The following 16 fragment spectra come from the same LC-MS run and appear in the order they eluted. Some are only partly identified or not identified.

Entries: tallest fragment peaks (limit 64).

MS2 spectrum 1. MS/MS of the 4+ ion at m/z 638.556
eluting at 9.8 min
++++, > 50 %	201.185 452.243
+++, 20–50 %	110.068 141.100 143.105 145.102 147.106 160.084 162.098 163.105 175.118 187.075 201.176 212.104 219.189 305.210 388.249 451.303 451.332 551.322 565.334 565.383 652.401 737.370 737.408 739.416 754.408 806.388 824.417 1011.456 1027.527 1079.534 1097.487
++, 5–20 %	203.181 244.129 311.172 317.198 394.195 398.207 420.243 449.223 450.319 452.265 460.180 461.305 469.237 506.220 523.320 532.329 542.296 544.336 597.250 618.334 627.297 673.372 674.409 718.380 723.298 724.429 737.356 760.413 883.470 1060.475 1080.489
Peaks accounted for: [(452.24, "b1"), (305.21, "intact tag"), (1027.53, "y8"), (737.37, "b4"), (1097.49, "b8"), (652.40, "y3"), (806.39, "b5-18"), (739.42, "y4"), (551.32, "b2"), (824.42, "b5"), (673.37, "b4-64"), (883.47, "y6"), (523.32, "a2"), (544.34, "b3-64")]
Peptide call: (+304.21)-M(+15.99)VGESADSVGATVGSGSSSNK(+304.21)
Posterior probability: 0.90
Share of listed intensity explained: 30%
Precursor neutral mass: 2550.195 Da

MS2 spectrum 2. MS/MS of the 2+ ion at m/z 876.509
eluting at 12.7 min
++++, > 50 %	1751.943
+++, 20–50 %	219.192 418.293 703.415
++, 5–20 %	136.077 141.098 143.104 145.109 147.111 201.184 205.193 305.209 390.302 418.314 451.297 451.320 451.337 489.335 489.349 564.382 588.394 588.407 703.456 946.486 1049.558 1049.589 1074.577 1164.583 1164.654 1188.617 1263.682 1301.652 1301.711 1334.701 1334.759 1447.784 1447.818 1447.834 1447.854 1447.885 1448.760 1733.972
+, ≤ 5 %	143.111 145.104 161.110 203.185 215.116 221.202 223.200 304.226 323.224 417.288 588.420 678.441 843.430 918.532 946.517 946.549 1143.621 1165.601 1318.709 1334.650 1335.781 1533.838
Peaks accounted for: [(418.29, "b1"), (1334.70, "y10"), (1049.59, "y7"), (489.34, "b2"), (451.32, "y1"), (1188.62, "b9"), (1301.71, "b10"), (588.41, "b3"), (1263.68, "y9"), (1074.58, "b8"), (390.30, "a1"), (918.53, "y5-17"), (678.44, "y3"), (946.52, "b7")]
Peptide call: (+304.21)-IAVDGGEQNLK(+304.21)
Posterior probability: 0.99
Share of listed intensity explained: 27%
Precursor neutral mass: 1751.003 Da

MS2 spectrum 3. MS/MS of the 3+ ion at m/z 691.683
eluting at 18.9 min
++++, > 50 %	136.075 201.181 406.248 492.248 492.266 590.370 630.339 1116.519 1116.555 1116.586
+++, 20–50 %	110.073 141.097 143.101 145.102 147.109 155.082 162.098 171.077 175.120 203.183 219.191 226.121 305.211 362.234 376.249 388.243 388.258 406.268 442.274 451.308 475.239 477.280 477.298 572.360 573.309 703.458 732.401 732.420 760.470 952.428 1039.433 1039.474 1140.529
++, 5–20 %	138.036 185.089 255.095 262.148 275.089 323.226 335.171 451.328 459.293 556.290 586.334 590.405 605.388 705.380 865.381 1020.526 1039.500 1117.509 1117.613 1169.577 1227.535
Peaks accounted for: [(1116.56, "y11"), (630.34, "y6"), (305.21, "intact tag"), (175.12, "y1"), (732.42, "b4"), (573.31, "y5"), (556.29, "y5-17")]
Peptide call: (+304.21)-TPTQPQPGGFQGPPGFR
Posterior probability: 0.90
Share of listed intensity explained: 13%
Precursor neutral mass: 2072.027 Da

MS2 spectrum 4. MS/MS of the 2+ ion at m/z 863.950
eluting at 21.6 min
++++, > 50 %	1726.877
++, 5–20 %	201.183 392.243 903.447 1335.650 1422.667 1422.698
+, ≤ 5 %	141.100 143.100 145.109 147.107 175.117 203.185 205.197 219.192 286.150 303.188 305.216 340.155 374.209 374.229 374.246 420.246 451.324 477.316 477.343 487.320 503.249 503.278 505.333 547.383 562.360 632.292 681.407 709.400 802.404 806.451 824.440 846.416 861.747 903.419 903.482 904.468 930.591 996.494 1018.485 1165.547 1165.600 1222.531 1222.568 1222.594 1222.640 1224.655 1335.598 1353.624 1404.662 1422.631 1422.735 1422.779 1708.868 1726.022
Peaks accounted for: [(1726.88, "precursor"), (392.24, "b1"), (903.45, "y8"), (1335.65, "y12"), (505.33, "b2"), (1018.49, "y9"), (824.44, "b5"), (503.25, "y4"), (632.29, "y5"), (562.36, "b3"), (1222.57, "y11"), (1165.55, "y10"), (175.12, "y1"), (374.21, "y3"), (1224.66, "b9"), (487.32, "b2-18"), (802.40, "y7"), (286.15, "y2-17"), (477.34, "a2")]
Peptide call: (+304.21)-SIGFDTAVEEAQR
Posterior probability: 0.99
Share of listed intensity explained: 59%
Precursor neutral mass: 1725.885 Da

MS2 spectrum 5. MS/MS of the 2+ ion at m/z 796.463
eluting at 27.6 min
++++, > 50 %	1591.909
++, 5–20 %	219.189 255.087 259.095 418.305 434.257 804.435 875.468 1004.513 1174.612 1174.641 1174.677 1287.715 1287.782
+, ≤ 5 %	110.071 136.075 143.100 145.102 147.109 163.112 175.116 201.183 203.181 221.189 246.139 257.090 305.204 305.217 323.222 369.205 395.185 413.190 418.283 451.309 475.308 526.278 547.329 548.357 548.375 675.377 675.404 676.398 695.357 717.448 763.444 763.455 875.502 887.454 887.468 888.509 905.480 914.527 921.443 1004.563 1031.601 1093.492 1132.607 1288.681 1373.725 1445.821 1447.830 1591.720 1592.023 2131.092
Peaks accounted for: [(1174.64, "y12"), (418.31, "b1"), (875.50, "y9"), (1031.60, "b8"), (717.45, "b4"), (175.12, "y1"), (914.53, "b7-18")]
Peptide call: (+304.21)-LGLEGASVVISSR
Posterior probability: 0.90
Share of listed intensity explained: 10%
Precursor neutral mass: 1590.911 Da

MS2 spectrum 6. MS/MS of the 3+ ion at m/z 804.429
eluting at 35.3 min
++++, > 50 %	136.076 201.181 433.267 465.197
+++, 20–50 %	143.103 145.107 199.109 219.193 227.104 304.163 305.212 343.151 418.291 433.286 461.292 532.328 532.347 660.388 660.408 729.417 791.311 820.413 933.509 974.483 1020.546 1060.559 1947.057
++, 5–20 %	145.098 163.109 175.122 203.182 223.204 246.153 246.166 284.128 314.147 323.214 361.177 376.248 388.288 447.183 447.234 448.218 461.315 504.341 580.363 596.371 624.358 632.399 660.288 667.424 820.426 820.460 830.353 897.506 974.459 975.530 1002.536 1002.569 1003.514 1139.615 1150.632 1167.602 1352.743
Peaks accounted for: [(433.27, "b1"), (136.08, "immonium Y"), (465.20, "y4"), (305.21, "intact tag"), (660.39, "b3"), (532.35, "b2"), (1020.55, "b6"), (1060.56, "y6"), (933.51, "b5"), (897.51, "y5"), (504.34, "a2"), (1002.54, "b6-18"), (1003.51, "b6-17"), (820.43, "b4"), (1167.60, "b7"), (1139.62, "a7"), (447.18, "y4-18"), (632.40, "a3")]
Peptide call: (+304.21)-QVQC(+57.02)ISFIAYK(+304.21)PEGY
Posterior probability: 0.99
Share of listed intensity explained: 39%
Source protein: Ribulose bisphosphate carboxylase small subunit, chloroplastic (RBCS, A0A444X9E1)
Precursor neutral mass: 2410.265 Da

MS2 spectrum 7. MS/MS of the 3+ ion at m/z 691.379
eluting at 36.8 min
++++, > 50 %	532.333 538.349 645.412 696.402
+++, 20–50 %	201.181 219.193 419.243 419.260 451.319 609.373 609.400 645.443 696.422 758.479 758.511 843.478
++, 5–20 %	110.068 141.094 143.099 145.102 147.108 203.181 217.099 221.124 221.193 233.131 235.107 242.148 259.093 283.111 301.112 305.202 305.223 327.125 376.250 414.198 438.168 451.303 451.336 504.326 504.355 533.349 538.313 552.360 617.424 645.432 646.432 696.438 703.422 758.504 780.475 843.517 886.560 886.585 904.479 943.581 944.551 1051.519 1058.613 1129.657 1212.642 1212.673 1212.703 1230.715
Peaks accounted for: [(451.32, "y1"), (904.48, "b5"), (780.48, "y4"), (552.36, "y2"), (1051.52, "b6")]
Peptide call: (+304.21)-LEEIDM(+15.99)LQEVTK(+304.21)
Posterior probability: 0.90
Share of listed intensity explained: 6%
Source protein: NADH dehydrogenase [ubiquinone] flavoprotein 1, mitochondrial (DS421_19g659390, A0A6B9VDM5)
Precursor neutral mass: 2071.115 Da
Probably co-isolated: (+304.21)-NLILQGDATFSASK(+304.21) (3+, m/z 691.71): b2 532.33, y2 538.35, b4 758.50, y5 843.48, b5 886.56, b6 943.58

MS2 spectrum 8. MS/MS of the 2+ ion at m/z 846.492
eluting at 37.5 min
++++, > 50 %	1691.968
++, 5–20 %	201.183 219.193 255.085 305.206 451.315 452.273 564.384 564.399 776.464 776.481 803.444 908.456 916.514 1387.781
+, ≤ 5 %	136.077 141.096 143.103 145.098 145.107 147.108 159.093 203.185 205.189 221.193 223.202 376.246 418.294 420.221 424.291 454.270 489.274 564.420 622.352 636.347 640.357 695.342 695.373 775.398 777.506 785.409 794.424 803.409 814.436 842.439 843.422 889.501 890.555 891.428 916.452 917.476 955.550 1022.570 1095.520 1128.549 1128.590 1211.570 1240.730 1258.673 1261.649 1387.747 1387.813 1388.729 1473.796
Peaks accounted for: [(1691.97, "precursor"), (916.51, "b5"), (451.32, "y1"), (452.27, "b1"), (564.40, "y2"), (776.48, "y4"), (640.36, "b3"), (1240.73, "y8"), (1128.59, "b7"), (803.41, "b4"), (136.08, "immonium Y"), (785.41, "b4-18"), (622.35, "b3-18"), (424.29, "a1")]
Peptide call: (+304.21)-FSTYLPDIK(+304.21)
Posterior probability: 0.65
Next best: (+304.21)-FSTYLPDLK(+304.21), 0.30
The sequence fits with Ile and with Leu.
Precursor neutral mass: 1690.969 Da

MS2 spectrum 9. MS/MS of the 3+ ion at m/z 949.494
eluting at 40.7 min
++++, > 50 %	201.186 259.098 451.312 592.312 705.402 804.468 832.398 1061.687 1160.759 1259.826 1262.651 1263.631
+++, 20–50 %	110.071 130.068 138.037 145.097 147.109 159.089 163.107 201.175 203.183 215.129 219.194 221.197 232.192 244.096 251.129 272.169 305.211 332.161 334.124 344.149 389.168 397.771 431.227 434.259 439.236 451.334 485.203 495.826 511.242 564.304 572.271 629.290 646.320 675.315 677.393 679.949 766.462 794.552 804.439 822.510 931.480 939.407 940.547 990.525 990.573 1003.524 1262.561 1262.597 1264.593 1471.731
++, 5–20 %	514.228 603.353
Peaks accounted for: [(705.40, "b4"), (804.47, "b5"), (832.40, "y7"), (1262.60, "y11"), (434.26, "b1"), (305.21, "intact tag"), (110.07, "immonium H"), (990.57, "b6"), (1471.73, "b10"), (564.30, "b7(2+)"), (332.16, "PYA internal"), (431.23, "PYAV internal"), (931.48, "y8"), (646.32, "y6"), (572.27, "y5-17"), (629.29, "y6-17")]
Peptide call: (+304.21)-ESALVWHETNIPYAVWGPESTR
Posterior probability: 0.90
Share of listed intensity explained: 28%
Precursor neutral mass: 2845.460 Da

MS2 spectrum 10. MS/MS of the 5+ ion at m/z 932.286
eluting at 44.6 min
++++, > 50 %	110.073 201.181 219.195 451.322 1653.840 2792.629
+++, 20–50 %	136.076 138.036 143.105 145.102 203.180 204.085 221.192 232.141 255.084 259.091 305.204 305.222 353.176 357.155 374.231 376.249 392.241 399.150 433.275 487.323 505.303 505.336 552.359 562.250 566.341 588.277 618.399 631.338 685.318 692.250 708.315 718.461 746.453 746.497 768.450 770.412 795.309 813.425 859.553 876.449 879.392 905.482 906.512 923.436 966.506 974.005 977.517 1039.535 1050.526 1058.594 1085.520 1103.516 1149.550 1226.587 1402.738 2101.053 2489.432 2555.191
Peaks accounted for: [(1653.84, "b13"), (451.32, "y1"), (110.07, "immonium H"), (746.45, "b4"), (859.55, "b5"), (618.40, "b3"), (505.34, "b2"), (1402.74, "b11"), (1039.54, "b17-18(2+)"), (905.48, "y5"), (2555.19, "b21"), (392.24, "b1"), (768.45, "y4"), (136.08, "immonium Y"), (974.01, "b16-18(2+)"), (487.32, "b2-18"), (552.36, "y2"), (770.41, "b12(2+)"), (1149.55, "b19(2+)")]
Peptide call: (+304.21)-SLLQIGGGENEHNPLTMSDEQILEQIYTTHVHTDTK(+304.21)
Posterior probability: 0.90
Share of listed intensity explained: 33%
Source protein: Protein SIEVE ELEMENT OCCLUSION B (Ahy_A09g043248, A0A445BHW9)
Precursor neutral mass: 4656.394 Da

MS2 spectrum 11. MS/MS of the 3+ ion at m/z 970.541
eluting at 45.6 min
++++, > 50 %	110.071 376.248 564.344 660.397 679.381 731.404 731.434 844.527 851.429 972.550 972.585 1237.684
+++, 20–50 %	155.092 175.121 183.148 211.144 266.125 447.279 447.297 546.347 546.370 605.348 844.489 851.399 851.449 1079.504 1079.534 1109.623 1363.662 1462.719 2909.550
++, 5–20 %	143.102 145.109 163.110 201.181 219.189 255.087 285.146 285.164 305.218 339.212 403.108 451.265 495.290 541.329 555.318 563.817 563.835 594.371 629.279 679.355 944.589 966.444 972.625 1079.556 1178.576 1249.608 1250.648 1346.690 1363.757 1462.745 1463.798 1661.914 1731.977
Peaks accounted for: [(731.43, "b5"), (851.43, "y7"), (564.34, "y4"), (972.59, "b7"), (376.25, "b1"), (660.40, "b4"), (679.38, "y5"), (110.07, "immonium H"), (844.53, "b6"), (1237.68, "b9"), (447.28, "b2"), (2909.55, "precursor"), (1079.53, "y9"), (546.35, "b3"), (266.13, "QH internal"), (1363.66, "y12"), (211.14, "PI internal"), (175.12, "y1"), (183.15, "PI-28 internal"), (1109.62, "b8"), (495.29, "PIVNA internal"), (555.32, "b8(2+)"), (1731.98, "b14"), (966.44, "y8"), (451.27, "y3"), (1462.75, "y13"), (403.11, "DGDD internal")]
Peptide call: (+304.21)-AAVNALQHQPIVNAVIDGDDIIYR
Posterior probability: 0.99
Share of listed intensity explained: 60%
Precursor neutral mass: 2908.601 Da

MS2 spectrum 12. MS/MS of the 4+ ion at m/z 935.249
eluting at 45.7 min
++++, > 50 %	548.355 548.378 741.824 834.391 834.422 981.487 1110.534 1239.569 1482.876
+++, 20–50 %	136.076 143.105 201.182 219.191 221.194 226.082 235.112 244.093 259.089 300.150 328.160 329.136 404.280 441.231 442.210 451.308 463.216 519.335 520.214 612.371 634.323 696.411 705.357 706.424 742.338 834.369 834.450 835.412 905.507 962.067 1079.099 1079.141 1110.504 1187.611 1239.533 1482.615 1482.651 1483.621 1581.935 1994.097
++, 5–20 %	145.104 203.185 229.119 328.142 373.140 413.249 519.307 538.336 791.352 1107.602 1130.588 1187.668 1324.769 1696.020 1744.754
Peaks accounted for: [(548.38, "y2"), (1239.57, "b8"), (834.42, "b5"), (981.49, "b6"), (1482.88, "y9"), (1110.53, "b7"), (244.09, "GEG internal"), (634.32, "b3"), (706.42, "y8(2+)"), (136.08, "immonium Y"), (463.22, "EVYA internal"), (1581.94, "y10"), (612.37, "y6(2+)"), (404.28, "b1"), (1482.65, "b10"), (962.07, "y13(2+)"), (226.08, "GEG-18 internal"), (1079.14, "y15(2+)"), (1744.75, "b12"), (519.31, "b2")]
Peptide call: (+304.21)-VDDAEFEENEVYAIDIVASTGEGK(+304.21)PK(+304.21)
Posterior probability: 0.99
Share of listed intensity explained: 38%
Source protein: ERBB-3 BINDING PROTEIN 1 (Ahy_A02g006661, A0A445AKL9)
Precursor neutral mass: 3736.967 Da

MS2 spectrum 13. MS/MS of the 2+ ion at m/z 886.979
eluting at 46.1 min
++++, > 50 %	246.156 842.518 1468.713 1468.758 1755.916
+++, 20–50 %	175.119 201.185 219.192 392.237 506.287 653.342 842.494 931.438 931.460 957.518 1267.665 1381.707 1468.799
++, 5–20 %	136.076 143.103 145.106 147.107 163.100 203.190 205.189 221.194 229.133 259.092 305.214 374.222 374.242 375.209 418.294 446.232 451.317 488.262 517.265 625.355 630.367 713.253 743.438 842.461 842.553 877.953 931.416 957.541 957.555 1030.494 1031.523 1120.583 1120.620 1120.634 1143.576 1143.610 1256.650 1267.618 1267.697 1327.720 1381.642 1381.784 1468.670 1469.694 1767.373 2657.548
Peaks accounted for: [(246.16, "y2"), (842.52, "y8"), (931.44, "b5"), (175.12, "y1"), (1381.71, "y12"), (392.24, "b1"), (1267.67, "y11"), (506.29, "b2"), (743.44, "y7"), (1120.58, "y10"), (517.27, "y5"), (1327.72, "b9"), (446.23, "y4"), (1143.61, "b7"), (630.37, "y6"), (305.21, "intact tag"), (229.13, "y2-17"), (136.08, "immonium Y"), (625.36, "a3"), (957.54, "y9")]
Peptide call: (+304.21)-SNFYDVLLAAEAR
Posterior probability: 0.99
Share of listed intensity explained: 35%
Source protein: Ribonuclease (Ahy_B08g089080, A0A444XWM2)
Precursor neutral mass: 1771.943 Da

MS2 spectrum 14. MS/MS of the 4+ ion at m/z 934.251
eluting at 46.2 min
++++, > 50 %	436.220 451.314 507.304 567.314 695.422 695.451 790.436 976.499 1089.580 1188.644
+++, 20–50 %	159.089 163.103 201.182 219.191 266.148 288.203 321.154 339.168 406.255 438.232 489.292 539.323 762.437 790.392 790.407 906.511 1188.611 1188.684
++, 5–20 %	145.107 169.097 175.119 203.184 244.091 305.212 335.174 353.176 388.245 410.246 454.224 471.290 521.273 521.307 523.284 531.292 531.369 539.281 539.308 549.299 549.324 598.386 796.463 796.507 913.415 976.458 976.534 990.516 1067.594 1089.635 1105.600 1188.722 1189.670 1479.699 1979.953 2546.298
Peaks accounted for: [(695.42, "y3"), (1089.58, "b7"), (976.50, "b6"), (1188.64, "b8"), (567.31, "PPASTL internal"), (507.30, "b2"), (451.31, "y1"), (790.44, "b5"), (159.09, "immonium W"), (266.15, "PPA internal"), (438.23, "PPGSV internal"), (489.29, "b2-18"), (406.26, "b1"), (598.39, "y2"), (990.52, "y16(2+)"), (1979.95, "y16"), (454.22, "PPAST internal"), (305.21, "intact tag"), (539.28, "PPGSVT internal"), (1067.59, "y7"), (2546.30, "y22")]
Peptide call: (+304.21)-TTPGEWLVPPASTLPPGSVTMNEAAETPFK(+304.21)
Posterior probability: 0.90
Share of listed intensity explained: 47%
Source protein: Uncharacterized protein (Ahy_B03g062802, A0A444ZVR5)
Precursor neutral mass: 3732.975 Da

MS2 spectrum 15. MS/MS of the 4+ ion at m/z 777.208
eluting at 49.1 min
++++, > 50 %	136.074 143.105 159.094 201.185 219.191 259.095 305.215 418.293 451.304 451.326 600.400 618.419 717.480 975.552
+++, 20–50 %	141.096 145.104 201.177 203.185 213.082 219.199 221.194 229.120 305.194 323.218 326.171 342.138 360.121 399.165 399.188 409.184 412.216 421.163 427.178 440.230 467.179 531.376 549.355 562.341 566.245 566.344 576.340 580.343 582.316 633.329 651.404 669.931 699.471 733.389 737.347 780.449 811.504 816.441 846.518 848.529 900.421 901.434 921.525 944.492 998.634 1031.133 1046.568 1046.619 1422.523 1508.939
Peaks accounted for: [(975.55, "b6"), (418.29, "b1"), (717.48, "b4"), (451.33, "y1"), (600.40, "b3-18"), (618.42, "b3"), (531.38, "b2"), (699.47, "b4-18"), (427.18, "EEAP internal"), (846.52, "b5"), (1046.62, "b7")]
Peptide call: (+304.21)-LISVEEAPDGGLIGLLQVNK(+304.21)K(+304.21)
Posterior probability: 0.90
Share of listed intensity explained: 25%
Precursor neutral mass: 3104.803 Da

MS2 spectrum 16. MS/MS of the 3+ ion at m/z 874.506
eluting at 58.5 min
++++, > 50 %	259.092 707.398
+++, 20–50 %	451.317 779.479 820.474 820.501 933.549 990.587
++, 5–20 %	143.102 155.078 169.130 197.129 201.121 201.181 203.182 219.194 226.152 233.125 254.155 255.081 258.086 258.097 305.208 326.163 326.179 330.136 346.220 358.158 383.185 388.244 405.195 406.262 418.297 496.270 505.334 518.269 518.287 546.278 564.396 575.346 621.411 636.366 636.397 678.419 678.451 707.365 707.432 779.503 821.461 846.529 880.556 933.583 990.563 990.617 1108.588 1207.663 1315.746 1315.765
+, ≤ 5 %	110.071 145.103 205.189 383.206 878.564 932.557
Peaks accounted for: [(707.40, "b4"), (451.32, "y1"), (990.59, "b7"), (820.50, "b5"), (933.58, "b6"), (678.45, "y4"), (636.37, "b3"), (779.50, "y5"), (505.33, "b2"), (564.40, "y2"), (406.26, "b1"), (1315.77, "b10"), (1207.66, "y9"), (878.56, "y6")]
Peptide call: (+304.21)-TVMAILGPVEVVDDVTGGLK(+304.21)
Posterior probability: 0.99
Share of listed intensity explained: 33%
Precursor neutral mass: 2620.496 Da

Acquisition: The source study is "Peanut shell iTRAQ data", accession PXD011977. Species of origin: Arachis hypogaea. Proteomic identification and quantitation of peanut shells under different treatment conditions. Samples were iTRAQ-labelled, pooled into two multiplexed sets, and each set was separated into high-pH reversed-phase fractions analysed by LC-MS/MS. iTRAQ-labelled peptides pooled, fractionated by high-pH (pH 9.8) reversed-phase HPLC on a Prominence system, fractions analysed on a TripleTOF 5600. Conditions of this sample: run type: fraction series; material: shell; extract: high-pH reversed-phase peptide fraction; itraq channels: mixed treatment conditions. Protein cleavage by trypsin. The instrument was TripleTOF 5600.